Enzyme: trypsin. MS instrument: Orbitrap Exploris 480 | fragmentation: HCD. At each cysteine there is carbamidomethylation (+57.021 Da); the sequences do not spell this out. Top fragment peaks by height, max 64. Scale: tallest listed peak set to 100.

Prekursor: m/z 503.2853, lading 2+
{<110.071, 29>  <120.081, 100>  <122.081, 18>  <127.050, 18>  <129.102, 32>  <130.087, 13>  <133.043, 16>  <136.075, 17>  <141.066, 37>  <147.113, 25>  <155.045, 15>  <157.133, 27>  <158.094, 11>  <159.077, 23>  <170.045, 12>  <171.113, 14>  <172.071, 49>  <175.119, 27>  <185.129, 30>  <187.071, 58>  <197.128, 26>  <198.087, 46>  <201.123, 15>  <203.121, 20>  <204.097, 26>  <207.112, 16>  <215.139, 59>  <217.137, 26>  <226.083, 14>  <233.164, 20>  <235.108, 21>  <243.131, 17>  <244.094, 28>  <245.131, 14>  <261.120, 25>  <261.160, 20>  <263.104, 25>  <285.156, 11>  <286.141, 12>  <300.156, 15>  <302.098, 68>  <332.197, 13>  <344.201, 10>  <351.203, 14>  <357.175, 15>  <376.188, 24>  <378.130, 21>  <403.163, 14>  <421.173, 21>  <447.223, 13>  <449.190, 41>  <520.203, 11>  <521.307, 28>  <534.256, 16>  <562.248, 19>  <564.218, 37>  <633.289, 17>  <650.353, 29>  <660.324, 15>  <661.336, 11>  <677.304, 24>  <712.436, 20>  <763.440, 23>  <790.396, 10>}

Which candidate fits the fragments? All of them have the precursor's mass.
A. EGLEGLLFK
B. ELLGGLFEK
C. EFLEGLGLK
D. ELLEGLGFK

Result: D, ELLEGLGFK.

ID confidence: 98%
Ion assignments: 120.081 (F immonium); 129.102 (y(1)-H2O); 130.087 (y(1)-NH3); 147.113 (y(1)); 215.139 (a(2)); 243.131 (b(2)); 261.160 (y(5)++); 300.156 (int(LEG)); 351.203 (y(3)); 357.175 (int(EGLG)); 521.307 (y(5)); 650.353 (y(6)); 763.440 (y(7))